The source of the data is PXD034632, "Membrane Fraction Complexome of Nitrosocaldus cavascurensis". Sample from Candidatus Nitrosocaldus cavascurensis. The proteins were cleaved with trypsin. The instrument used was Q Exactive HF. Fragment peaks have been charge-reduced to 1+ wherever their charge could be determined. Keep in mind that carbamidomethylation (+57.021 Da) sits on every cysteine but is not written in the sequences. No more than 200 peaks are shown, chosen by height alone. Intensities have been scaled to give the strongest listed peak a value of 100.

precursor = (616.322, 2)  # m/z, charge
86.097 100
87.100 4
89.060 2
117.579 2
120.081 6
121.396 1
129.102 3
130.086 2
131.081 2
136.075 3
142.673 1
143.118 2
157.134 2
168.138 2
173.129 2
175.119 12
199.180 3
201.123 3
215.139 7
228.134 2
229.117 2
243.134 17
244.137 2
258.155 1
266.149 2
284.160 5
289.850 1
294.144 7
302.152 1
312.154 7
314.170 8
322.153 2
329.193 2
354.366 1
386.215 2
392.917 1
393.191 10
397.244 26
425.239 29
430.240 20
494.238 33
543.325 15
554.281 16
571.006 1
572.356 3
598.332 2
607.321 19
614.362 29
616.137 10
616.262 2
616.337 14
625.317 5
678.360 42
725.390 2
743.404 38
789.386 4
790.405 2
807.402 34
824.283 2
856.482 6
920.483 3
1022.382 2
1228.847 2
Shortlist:
  [-17.0265]-QSIIEAITAM[+15.9949]R: 99%
Chemical formula: C52H90N14O18S
Explained intensity: 86%
Bond coverage: 8 of 10
Protein match: DUF1512 domain-containing protein (NCAV_1076, A0A2K5ARH6)
Location: 347-357
Organism: Candidatus Nitrosocaldus
Neutral mass: 1230.629 Da
Fragment annotation:
86.097: immonium L/I
678.360: y6
743.404: y7-CH4SO
807.402: y7
494.238: y4
425.239: b4
614.362: y6-CH4SO
397.244: a4
430.240: y4-CH4SO
607.321: y5
243.134: internal IE
554.281: b5
543.325: y5-CH4SO
175.119: y1
393.191: y3
314.170: internal IEA
312.154: b3
215.139: internal IT
294.144: b3-H2O
856.482: y8-CH4SO
625.317: b6
284.160: a3
87.100: immonium L/I isotope
789.386: y7-H2O
920.483: y8
201.123: internal SI
329.193: y3-CH4SO
322.153: y2
173.129: internal SI-CO
244.137: internal IE isotope
258.155: y2-CH4SO